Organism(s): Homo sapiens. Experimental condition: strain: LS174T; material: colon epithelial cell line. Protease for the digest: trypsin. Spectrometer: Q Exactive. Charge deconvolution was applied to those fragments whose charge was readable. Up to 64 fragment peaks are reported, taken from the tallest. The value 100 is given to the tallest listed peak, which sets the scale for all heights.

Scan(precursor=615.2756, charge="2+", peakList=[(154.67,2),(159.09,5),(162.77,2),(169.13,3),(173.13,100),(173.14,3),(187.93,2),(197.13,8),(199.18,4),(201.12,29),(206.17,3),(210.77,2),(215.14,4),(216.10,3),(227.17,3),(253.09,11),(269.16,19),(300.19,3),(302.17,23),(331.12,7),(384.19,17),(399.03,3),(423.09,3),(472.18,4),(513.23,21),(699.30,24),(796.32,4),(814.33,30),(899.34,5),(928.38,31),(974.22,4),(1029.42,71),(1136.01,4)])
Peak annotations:
159.09 → immonium W
173.13 → a2
197.13 → internal LT-H2O
201.12 → b2
215.14 → internal LT
216.10 → internal TN
253.09 → internal DH
269.16 → y2
302.17 → b3
331.12 → internal TND
384.19 → y3
513.23 → y4
699.30 → y5
796.32 → y6-H2O
814.33 → y6
928.38 → y7
1029.42 → y8
Proposed peptides:
#1 SLTNDWEDHL (confidence 99%)
Elemental formula: C53H76N14O20
Error: +0.5 ppm
Explained intensity: 89%
Bond coverage: 7 of 9
Residues whose order the peaks leave open: S1-L2, H9-L10